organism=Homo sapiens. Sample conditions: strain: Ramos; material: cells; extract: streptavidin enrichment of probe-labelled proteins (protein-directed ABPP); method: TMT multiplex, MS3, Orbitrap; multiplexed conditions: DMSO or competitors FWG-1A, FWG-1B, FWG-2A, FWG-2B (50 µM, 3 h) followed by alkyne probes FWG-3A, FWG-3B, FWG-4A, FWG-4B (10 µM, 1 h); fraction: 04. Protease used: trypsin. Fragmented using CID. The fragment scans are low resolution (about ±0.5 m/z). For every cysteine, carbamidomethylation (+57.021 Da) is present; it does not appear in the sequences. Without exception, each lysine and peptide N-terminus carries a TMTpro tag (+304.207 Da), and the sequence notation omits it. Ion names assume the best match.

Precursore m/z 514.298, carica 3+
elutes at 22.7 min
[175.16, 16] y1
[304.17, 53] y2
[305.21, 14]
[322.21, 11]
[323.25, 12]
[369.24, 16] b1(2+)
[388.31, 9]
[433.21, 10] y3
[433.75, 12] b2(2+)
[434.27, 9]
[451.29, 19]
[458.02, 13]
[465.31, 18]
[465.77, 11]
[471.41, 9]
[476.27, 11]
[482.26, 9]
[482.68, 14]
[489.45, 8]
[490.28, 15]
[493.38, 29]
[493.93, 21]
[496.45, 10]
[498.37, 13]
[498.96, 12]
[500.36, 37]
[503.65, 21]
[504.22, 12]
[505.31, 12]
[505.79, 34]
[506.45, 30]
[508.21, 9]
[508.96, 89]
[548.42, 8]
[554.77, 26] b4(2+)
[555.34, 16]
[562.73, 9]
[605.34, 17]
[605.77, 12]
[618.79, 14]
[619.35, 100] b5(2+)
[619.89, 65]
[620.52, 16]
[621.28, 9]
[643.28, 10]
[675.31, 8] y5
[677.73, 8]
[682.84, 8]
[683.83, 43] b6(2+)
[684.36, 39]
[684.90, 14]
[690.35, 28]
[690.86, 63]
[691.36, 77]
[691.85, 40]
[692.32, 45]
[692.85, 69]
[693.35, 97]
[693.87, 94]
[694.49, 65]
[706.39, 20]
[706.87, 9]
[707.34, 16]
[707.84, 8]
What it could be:
  KELEEER 98%
Modified residues: only the fixed ones
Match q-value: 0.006
Order not shown by the fragments: L3-E4